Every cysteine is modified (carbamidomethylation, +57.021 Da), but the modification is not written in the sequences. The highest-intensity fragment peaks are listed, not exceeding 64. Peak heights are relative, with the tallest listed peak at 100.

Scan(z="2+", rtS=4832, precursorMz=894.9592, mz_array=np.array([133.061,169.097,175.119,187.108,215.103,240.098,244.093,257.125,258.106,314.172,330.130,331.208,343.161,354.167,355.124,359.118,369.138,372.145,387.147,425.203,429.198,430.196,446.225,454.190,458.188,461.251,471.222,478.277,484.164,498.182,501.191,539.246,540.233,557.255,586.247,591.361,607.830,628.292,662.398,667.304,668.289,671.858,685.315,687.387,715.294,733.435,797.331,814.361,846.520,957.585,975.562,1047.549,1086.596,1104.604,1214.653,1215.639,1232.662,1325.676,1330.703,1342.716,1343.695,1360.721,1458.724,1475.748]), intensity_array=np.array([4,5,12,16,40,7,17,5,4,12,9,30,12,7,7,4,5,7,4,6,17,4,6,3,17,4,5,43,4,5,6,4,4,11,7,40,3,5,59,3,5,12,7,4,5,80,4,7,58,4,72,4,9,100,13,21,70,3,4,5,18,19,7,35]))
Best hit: VDVDQQEELAALFGVR, 99%
Chemical formula: C78H125N21O27
Theoretical neutral mass: 1787.9054 Da
Precursor error: -0.9 ppm
Explained intensity: 89%
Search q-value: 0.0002
Protein: Thioredoxin (trxA, D8DTT2)
Neutral mass: 1787.904 Da
Matched peaks: {"1104.604": "y10", "733.435": "y7", "975.562": "y9", "1232.662": "y11", "662.398": "y6", "846.520": "y8", "478.277": "y4", "215.103": "b2", "591.361": "y5", "1475.748": "y13", "331.208": "y3", "1215.639": "y11-NH3", "1360.721": "y12", "1343.695": "y12-NH3", "244.093": "int DQ", "429.198": "b4", "458.188": "int DVDQ", "187.108": "a2", "1214.653": "y11-H2O", "175.119": "y1", "343.161": "int VDQ", "671.858": "y12-H2O^2+", "314.172": "b3", "557.255": "b5", "330.130": "int DVD", "1086.596": "y10-H2O", "685.315": "b6", "240.098": "int QE-H2O", "814.361": "b7", "501.191": "int DQQE", "257.125": "int QQ", "1342.716": "y12-H2O", "668.289": "b6-NH3", "471.222": "int VDQQ", "539.246": "b5-H2O", "797.331": "b7-NH3", "540.233": "b5-NH3", "461.251": "y4-NH3", "258.106": "int QE", "667.304": "b6-H2O", "607.830": "y11-H2O^2+"}

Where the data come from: Source organism: Segatella baroniae B14. Conditions of this sample: strain: B14; material: cells; medium: M2-B. Protease for the digest: trypsin. Acquired on Q Exactive HF with HCD.